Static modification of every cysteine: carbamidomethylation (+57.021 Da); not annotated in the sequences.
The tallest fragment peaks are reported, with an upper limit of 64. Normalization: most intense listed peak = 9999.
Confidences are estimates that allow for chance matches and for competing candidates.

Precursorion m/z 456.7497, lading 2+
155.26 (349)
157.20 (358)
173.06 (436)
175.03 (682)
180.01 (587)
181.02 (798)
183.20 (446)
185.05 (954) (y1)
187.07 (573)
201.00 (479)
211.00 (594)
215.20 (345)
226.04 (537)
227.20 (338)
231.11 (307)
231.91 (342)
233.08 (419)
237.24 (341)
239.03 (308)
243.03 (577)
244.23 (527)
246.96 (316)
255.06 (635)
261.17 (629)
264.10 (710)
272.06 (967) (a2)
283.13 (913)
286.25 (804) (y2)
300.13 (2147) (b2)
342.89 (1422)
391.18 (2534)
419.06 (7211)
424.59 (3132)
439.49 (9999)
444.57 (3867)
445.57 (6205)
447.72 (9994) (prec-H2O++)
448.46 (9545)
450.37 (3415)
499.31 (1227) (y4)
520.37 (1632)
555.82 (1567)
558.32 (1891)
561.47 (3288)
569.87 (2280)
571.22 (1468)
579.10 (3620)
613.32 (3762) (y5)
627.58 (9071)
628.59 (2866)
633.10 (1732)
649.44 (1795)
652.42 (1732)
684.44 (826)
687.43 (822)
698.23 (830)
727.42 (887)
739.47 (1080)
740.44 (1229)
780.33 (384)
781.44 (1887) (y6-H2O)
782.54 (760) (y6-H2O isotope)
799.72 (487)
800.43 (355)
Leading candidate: IWNNVTR[Label:13C(6)15N(4)] (confidence 98%)
PTMs: a heavy SILAC label on R7 | Calculated mass: 911.4853 Da | Matched intensity: 18% | Bond coverage: 4 of 6 | Organism: Homo sapiens | Order not fixed by the main ion series: I1-W2, N4-V5

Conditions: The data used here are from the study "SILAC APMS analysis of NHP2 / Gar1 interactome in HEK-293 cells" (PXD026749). The sample derives from Homo sapiens. Recorded for this sample: strain: HEK293 Flp-In T-REx; material: GFP-Trap immunoprecipitate from whole-cell extract; treatment: doxycycline induction of GFP-tagged bait; time: 3 h induction; extract: SDS-PAGE gel slices, in-gel trypsin digest; mixed silac conditions: parental control cells (light), GFP-NHP2 (medium), GFP-GAR1 (heavy). Digestion enzyme: trypsin. MS used: LTQ Orbitrap Elite. Expect fragment mass errors of up to 0.5 m/z.